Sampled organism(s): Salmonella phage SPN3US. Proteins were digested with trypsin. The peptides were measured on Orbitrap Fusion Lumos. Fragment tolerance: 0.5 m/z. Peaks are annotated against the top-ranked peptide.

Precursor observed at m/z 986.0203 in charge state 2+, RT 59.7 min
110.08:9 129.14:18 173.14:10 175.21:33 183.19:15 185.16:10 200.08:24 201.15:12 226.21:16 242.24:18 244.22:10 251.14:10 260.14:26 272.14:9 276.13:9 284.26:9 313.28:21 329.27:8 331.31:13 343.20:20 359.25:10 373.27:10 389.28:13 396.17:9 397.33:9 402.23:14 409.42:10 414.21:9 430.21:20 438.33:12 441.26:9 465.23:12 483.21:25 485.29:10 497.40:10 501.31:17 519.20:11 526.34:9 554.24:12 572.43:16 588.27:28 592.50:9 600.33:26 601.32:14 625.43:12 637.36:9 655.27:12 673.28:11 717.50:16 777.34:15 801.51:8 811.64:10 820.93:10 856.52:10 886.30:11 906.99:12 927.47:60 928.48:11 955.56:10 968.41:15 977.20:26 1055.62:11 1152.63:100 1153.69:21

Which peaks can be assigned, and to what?
175.21 -> y1, 260.14 -> b3, 272.14 -> y2-NH3, 402.23 -> y3, 501.31 -> b6-H2O, 519.20 -> b6, 588.27 -> y4, 673.28 -> b8-H2O, 717.50 -> y5, 820.93 -> y14^2, 856.52 -> y15^2, 906.99 -> y16^2, 927.47 -> y7, 928.48 -> y7 M+1, 977.20 -> parent-H2O^2, 1055.62 -> y8, 1152.63 -> y9, 1153.69 -> y9 M+1

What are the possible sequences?
SATASTATQPKPLEWLNR
Match probability: 99%
Alternative assignments: none

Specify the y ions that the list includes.
y1, y3, y4, y5, y7, y8, y9, y14, y15 and y16.

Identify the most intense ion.
The signal at m/z 1152.63 corresponds to y9, namely the last 9 residues (PKPLEWLNR), charge 1+.

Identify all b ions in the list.
b3 and b6.

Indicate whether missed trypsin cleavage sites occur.
No missed sites.